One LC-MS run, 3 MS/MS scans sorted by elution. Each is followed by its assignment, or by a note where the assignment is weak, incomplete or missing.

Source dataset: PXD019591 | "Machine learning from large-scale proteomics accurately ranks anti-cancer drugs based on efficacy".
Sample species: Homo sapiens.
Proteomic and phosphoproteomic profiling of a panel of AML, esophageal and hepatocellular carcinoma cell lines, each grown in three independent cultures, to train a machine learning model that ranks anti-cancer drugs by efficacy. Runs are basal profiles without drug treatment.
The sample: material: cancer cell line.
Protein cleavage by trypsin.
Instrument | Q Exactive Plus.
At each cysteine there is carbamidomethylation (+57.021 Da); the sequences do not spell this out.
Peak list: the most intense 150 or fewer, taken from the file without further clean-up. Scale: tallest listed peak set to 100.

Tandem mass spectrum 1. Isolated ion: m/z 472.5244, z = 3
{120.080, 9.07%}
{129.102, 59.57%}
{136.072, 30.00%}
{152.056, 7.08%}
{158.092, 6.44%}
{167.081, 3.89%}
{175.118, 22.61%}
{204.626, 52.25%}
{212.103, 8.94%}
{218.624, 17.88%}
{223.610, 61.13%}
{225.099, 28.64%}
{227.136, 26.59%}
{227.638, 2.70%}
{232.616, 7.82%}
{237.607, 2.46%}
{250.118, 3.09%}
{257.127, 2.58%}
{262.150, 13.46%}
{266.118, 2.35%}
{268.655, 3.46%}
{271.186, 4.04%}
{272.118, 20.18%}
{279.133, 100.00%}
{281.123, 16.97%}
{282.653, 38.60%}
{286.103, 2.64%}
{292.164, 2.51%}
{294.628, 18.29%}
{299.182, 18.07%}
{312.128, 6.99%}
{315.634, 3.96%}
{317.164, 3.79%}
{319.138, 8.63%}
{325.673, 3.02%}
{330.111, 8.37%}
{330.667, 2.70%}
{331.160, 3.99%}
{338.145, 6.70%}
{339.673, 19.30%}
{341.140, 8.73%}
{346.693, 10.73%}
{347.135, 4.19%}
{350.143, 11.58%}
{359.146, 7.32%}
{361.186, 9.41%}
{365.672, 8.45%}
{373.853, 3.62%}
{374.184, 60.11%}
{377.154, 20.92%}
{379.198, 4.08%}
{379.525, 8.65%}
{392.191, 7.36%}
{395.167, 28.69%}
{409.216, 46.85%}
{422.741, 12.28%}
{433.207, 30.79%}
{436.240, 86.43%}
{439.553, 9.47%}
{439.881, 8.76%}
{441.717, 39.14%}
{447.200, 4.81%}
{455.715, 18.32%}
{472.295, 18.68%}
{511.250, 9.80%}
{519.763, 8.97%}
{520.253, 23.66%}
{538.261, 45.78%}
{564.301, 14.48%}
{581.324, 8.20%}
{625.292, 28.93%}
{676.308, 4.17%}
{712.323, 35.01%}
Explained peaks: y1 +R 175.118, y2 +S 262.150, y3 +F 409.216, y4 +E 538.261, y5 +S 625.292, y6 +S 712.323, b2 +HS 225.099, b3 +S 312.128, y1-NH3 158.092, y3-NH3 392.191, y4-H2O 520.253, b4-H3PO4 395.167, imm(F) 120.080
Interpretation: HSST(ph)PNSSEFSR
Match probability: 95%
Next best: nothing close
Source protein: Protein SREK1IP1 (SREK1IP1, Q8N9Q2); Order taken from the database: H1-S2, T4-N6

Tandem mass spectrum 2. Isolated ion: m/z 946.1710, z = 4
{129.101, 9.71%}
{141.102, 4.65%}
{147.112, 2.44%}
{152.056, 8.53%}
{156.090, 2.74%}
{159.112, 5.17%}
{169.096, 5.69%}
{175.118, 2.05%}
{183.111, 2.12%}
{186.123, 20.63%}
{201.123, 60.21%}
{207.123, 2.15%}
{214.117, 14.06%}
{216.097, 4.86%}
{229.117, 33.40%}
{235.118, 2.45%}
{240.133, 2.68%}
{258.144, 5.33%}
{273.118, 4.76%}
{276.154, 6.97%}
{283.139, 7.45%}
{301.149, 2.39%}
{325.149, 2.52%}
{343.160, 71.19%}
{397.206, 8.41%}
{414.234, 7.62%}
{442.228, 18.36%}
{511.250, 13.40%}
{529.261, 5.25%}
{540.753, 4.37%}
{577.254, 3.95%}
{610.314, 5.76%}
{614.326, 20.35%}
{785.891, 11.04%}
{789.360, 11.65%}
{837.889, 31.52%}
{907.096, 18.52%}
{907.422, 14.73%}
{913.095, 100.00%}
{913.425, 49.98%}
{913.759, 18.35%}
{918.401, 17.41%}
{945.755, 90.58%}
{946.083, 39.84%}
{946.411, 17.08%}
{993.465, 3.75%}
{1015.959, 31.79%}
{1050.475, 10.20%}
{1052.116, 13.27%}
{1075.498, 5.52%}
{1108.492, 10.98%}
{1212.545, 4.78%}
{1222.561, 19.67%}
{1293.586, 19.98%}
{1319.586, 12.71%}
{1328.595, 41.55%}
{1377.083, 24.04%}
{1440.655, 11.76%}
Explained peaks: y1 +K 147.112, y2 +E 276.154, y12 1293.586, y13 +F 1440.655, y14²⁺ +H 789.360, y15²⁺ +P 837.889, y18²⁺ +PVC 1015.959, y28³⁺ 1052.116, b2 +DI 229.117, b3 +N 343.160, b4 +V 442.228, b5 +S 529.261, y1-H2O 129.101, y2-H2O 258.144, y19-H3PO4²⁺ 1050.475, y24-H3PO4²⁺ 1328.595, b3-H2O 325.149, b5-H2O 511.250, b6-H2O 610.314, b12-H2O 1222.561, a2 201.123, a4 414.234, internal NV-CO 186.123, internal PH-CO 207.123, internal NV 214.117, internal SQ 216.097, internal PH 235.118, internal GSQ 273.118, internal NVS-H2O 283.139, internal NVS 301.149
Interpretation: DINVSVGSQQPDTKDS(ph)PVCPHFTTNGNENSSIEK
Match probability: 85%
Next best: none of these - 15%
Source protein: Lipopolysaccharide-responsive and beige-like anchor protein (LRBA, P50851); Order taken from the database: D1-I2, G7-S16, P17-C19, T23-I32

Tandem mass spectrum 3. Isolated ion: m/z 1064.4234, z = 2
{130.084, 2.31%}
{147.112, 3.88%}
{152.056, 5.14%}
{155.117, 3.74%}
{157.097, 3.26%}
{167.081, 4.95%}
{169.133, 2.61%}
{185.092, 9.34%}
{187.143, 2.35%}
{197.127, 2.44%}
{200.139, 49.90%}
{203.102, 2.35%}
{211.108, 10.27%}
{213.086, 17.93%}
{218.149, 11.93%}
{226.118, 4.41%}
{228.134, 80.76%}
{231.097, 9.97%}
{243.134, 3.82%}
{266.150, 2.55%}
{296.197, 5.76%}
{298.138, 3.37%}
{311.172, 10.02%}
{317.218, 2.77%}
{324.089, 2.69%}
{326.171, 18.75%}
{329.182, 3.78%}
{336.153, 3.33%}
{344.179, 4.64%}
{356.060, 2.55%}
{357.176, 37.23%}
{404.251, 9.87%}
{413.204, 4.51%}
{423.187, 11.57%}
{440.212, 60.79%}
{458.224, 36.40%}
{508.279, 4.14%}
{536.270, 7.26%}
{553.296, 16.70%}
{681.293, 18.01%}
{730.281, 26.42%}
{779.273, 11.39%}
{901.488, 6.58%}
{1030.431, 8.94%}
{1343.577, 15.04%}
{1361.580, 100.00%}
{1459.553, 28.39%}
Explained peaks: y1 +K 147.112, y2 +A 218.149, y3 +V 317.218, y4 +S 404.251, y13²⁺ 779.273, b2 +NL 228.134, b3 +E 357.176, b4 +T 458.224, y1-NH3 130.084, y13-H3PO4 1459.553, y13-H3PO4²⁺ 730.281, b2-NH3 211.108, b4-H2O 440.212, b5-H2O 553.296, a2 200.139, a3 329.182, internal ET-CO 203.102, internal ET-H2O 213.086, internal ET 231.097, internal LE 243.134, internal LET-H2O 326.171, internal LET 344.179
Interpretation: NLETLPS(ph)FSS(ph)DEEDSVAK
Match probability: 30%
Next best: NLETLPS(ph)FS(ph)SDEEDSVAK - 25%; NLETLPSFS(ph)S(ph)DEEDSVAK - 20%; none of these - 25%
Same sequence; the site is what is uncertain.